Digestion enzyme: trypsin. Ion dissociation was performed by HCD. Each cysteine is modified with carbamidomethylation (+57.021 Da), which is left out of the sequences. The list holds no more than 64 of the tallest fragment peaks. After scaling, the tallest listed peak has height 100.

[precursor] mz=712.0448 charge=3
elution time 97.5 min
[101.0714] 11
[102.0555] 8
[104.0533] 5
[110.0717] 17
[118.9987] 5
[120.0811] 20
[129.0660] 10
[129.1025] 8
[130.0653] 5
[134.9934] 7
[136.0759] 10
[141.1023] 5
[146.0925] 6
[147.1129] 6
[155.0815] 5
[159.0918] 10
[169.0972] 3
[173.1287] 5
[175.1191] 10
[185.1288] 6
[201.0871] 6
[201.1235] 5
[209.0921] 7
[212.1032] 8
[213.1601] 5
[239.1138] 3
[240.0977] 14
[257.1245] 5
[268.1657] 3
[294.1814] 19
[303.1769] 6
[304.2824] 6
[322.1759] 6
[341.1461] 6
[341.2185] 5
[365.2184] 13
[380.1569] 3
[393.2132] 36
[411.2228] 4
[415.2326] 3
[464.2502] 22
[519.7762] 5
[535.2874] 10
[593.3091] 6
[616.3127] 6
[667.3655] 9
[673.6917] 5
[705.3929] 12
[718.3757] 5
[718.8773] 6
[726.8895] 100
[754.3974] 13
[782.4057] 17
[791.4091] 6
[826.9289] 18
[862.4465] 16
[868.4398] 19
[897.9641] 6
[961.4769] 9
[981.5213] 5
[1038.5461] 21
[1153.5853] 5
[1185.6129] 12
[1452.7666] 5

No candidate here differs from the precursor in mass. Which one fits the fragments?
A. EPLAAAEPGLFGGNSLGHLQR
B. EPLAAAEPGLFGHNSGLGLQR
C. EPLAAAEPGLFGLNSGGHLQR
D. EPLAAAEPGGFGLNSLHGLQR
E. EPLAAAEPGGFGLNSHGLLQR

Option C: EPLAAAEPGLFGLNSGGHLQR. The b and y ions that match come to 15 for A, 15 for B, 18 for C, 9 for D and 9 for E.

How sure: 99%
Labelled peaks: {"726.8895": "y(14)++", "393.2132": "b(4)-H2O+", "464.2502": "b(5)-H2O+", "1038.5461": "y(10)+", "120.0811": "imm(F)", "868.4398": "y(8)+", "826.9289": "y(16)++", "110.0717": "imm(H)", "782.4057": "y(15)-H2O++", "862.4465": "y(17)++", "754.3974": "y(7)+", "1185.6129": "y(11)+", "101.0714": "imm(Q)", "175.1191": "y(1)+", "535.2874": "b(6)-H2O+", "667.3655": "y(6)+", "102.0555": "a(1)+", "209.0921": "b(2)-H2O+", "791.4091": "y(15)++", "897.9641": "y(18)++", "322.1759": "b(3)-H2O+", "718.8773": "y(14)-NH3++ iso1", "593.3091": "y(11)++", "303.1769": "y(2)+", "185.1288": "internal-LA", "201.0871": "internal-AE", "519.7762": "y(10)++", "1153.5853": "b(12)+", "718.3757": "y(14)-NH3++", "155.0815": "internal-PG", "981.5213": "y(9)+", "1452.7666": "y(14)+", "411.2228": "b(4)+", "268.1657": "internal-PGL", "415.2326": "internal-PGLF"}